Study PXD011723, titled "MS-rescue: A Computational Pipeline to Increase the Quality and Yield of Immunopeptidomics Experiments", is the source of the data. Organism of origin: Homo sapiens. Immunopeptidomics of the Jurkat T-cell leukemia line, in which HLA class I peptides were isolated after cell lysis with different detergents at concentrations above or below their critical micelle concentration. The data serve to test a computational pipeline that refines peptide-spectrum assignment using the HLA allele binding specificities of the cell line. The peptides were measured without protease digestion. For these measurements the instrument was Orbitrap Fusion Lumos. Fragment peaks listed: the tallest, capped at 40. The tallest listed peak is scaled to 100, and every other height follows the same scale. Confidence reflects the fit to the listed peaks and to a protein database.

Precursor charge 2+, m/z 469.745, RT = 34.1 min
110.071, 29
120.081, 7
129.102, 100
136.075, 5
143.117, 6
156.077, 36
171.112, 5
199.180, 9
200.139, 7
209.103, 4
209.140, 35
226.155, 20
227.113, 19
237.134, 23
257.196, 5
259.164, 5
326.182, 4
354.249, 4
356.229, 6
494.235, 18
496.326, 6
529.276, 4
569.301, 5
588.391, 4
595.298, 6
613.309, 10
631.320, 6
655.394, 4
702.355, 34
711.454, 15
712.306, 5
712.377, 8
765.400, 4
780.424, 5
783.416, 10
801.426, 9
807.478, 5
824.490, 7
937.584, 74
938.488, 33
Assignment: HVAGFTVAH
Assignment confidence: 99%
Other candidates: none close
PTMs: none; Intensity explained: 46%; Bonds covered: 6 of 8; Precursor neutral mass: 937.475 Da
Ion assignments:
m/z 156.077: y1+
m/z 227.113: y2+
m/z 326.182: y3+
m/z 631.320: y6+
m/z 702.355: y7+
m/z 801.426: y8+
m/z 237.134: b2+
m/z 613.309: b6+
m/z 712.377: b7+
m/z 783.416: b8+
m/z 209.103: y2-H2O+
m/z 595.298: b6-H2O+
m/z 765.400: b8-H2O+
m/z 209.140: a2+
m/z 938.488: precursor+
m/z 110.071: H immonium
m/z 120.081: F immonium